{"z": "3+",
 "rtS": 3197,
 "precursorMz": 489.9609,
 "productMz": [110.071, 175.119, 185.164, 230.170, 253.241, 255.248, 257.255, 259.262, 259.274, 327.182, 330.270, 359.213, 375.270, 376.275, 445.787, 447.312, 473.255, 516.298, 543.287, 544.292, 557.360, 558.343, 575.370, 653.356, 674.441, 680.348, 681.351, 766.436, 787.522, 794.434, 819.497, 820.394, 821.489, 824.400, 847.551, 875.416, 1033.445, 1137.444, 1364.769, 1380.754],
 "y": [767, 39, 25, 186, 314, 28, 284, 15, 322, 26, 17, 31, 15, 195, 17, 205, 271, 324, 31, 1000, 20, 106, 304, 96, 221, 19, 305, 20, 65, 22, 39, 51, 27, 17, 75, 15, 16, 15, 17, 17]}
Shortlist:
1. [+229.1629]-ENAHLVQAK[+229.1629]: very high
Mods: a TMT 6/10/11-plex tag on the N-terminus and a TMT 6/10/11-plex tag on K9
Monoisotopic mass: 1466.8611 Da
Precursor mass error: -0.2 ppm
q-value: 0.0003
Protein match: glutamate dehydrogenase [NAD(P)(+)] (MGAL_10B037537, A0A8B6DR79)
Taxon: Mytilus galloprovincialis
Order not fixed by the main ion series: none
Annotation: 110.07 imm. H, 230.17 whole tag, 359.21 b1, 376.28 y1, 447.31 y2, 473.26 b2, 516.30 a3, 544.29 b3, 557.36 y3-H2O, 558.34 y3-NH3, 575.37 y3, 653.36 a4, 674.44 y4, 681.35 b4, 766.44 a5, 787.52 y5, 794.43 b5

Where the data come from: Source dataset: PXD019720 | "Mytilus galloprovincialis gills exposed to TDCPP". The sample was obtained from Mytilus galloprovincialis. Sample conditions: run type: fraction series; material: gills; mixed conditions: control, solvent control (acetone) and TDCPP 10 µg/L at 7 and 28 days; extract: high pH reversed-phase peptide fraction; fraction: fraction 4. Digestion was done with trypsin. The instrument used was LTQ Orbitrap Elite.